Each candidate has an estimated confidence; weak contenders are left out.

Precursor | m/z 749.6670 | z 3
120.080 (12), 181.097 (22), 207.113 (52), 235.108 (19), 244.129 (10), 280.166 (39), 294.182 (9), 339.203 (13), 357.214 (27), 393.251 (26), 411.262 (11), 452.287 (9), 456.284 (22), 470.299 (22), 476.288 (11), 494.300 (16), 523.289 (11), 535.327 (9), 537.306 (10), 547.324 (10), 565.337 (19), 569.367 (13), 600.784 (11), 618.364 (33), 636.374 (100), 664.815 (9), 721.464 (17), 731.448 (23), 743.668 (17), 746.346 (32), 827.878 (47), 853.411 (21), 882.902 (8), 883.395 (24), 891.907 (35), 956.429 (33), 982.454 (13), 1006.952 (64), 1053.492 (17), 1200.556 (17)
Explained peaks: 1006.952 (y16^2+); 207.113 (a2); 827.878 (y13^2+); 891.907 (y14^2+); 956.429 (y15^2+); 746.346 (y12^2+); 883.395 (y14-NH3^2+); 853.411 (y7); 235.108 (b2); 1053.492 (y9); 743.668 (precursor-H2O^3+); 1200.556 (y10); 982.454 (y8); 120.080 (immonium F); 600.784 (y10^2+); 664.815 (y11^2+); 882.902 (y14-H2O^2+)
Rank 1: SFTEQYYQFAEGFAEHHR
Est. probability: 99%
Close rivals: none in contention
Modifications: none; Intensity explained: 47%; Cleavages seen: 10 of 17; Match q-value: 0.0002

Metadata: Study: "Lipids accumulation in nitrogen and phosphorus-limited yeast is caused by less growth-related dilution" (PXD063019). Organisms in this study: Yarrowia lipolytica and Rhodotorula toruloides. Digest: trypsin. Ion dissociation was performed by HCD.